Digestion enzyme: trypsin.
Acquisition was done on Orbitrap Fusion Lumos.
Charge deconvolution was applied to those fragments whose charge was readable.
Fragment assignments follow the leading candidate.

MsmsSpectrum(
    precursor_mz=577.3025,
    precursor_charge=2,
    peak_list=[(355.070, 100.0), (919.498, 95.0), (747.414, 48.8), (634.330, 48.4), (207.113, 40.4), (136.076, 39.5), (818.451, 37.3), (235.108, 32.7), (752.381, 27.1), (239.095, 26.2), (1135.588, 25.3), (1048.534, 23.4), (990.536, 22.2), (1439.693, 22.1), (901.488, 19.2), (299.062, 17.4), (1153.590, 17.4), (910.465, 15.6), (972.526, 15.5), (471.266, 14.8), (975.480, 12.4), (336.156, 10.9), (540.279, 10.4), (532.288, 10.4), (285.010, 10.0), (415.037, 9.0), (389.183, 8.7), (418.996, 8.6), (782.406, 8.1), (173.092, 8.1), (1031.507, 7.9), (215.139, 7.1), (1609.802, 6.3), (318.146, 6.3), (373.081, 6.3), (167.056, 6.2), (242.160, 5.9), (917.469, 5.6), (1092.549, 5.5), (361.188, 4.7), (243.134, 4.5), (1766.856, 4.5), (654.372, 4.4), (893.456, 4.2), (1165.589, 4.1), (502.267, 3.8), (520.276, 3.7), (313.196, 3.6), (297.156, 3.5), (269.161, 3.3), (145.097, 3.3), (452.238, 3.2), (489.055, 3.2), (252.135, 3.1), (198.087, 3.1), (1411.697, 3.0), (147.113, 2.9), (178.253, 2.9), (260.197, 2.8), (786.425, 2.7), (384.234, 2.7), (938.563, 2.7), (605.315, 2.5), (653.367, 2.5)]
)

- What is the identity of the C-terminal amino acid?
  That is lysine (K).

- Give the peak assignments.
  136.08 is Y immonium, 145.10 is int. AT-CO, 173.09 is int. AT, 207.11 is a2, 235.11 is b2, 242.16 is y2, 313.20 is y3, 318.15 is b3-H2O, 336.16 is b3, 384.23 is y4, 389.18 is b4-H2O, 471.27 is y5, 502.27 is b5-H2O, 520.28 is b5, 634.33 is y6, 747.41 is y7, 818.45 is y8, 901.49 is y9-H2O, 919.50 is y9, 972.53 is y10-H2O, 990.54 is y10

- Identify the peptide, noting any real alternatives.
  1) YATALYSAASK[Label:13C(6)15N(2)] 99%

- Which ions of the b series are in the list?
  b2, b3 and b5.